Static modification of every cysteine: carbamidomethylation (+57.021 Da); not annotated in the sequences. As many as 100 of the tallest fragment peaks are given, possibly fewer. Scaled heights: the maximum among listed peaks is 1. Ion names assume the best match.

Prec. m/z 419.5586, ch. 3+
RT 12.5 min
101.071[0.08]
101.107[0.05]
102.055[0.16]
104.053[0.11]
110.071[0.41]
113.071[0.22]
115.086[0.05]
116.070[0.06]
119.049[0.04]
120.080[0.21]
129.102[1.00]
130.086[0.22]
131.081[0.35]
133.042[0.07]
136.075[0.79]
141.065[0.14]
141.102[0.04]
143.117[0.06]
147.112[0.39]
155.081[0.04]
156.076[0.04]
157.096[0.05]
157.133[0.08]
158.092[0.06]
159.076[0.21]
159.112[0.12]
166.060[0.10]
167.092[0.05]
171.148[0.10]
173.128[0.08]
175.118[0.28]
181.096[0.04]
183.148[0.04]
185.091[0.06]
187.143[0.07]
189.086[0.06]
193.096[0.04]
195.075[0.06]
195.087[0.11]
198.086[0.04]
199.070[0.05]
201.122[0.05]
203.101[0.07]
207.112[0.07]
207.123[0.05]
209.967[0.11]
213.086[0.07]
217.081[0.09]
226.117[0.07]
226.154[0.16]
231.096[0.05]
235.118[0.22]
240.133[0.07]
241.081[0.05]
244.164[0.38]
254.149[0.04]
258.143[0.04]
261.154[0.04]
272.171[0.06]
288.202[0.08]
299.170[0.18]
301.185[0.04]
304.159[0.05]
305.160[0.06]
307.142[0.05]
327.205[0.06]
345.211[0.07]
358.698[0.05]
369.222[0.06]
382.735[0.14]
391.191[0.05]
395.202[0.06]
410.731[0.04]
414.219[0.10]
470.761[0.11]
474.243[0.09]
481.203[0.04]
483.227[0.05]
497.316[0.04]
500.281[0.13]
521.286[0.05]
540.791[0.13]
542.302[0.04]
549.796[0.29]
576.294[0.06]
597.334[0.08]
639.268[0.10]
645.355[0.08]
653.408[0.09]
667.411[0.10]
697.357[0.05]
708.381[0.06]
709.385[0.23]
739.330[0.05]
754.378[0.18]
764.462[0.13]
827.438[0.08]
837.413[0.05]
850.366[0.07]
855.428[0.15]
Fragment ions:
147.112 y1
244.164 y2
345.211 y3
827.438 y7
414.219 y7^2
470.761 y8^2
521.286 y9^2
549.796 y10^2
159.076 b2
129.102 y1-H2O
130.086 y1-NH3
226.154 y2-H2O
327.205 y3-H2O
540.791 y10-H2O^2
141.065 b2-H2O
198.086 b3-H2O
131.081 a2
483.227 int(NRPD)
101.107 imm(K)
ID: GTGTINRPDTPK (0.99)
Modified residues: none | Share of listed intensity explained: 33% | Bonds covered: 7 of 11 | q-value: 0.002 | Source protein: Hydrocephalus-inducing protein-like (LOC116302109, A0A6P8IK96) | Location: 2424-2435

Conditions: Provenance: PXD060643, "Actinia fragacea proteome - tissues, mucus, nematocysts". The sample was sourced from Actinia fragacea. Proteins were subjected to digestion with trypsin. Note that the instrument was Q Exactive HF.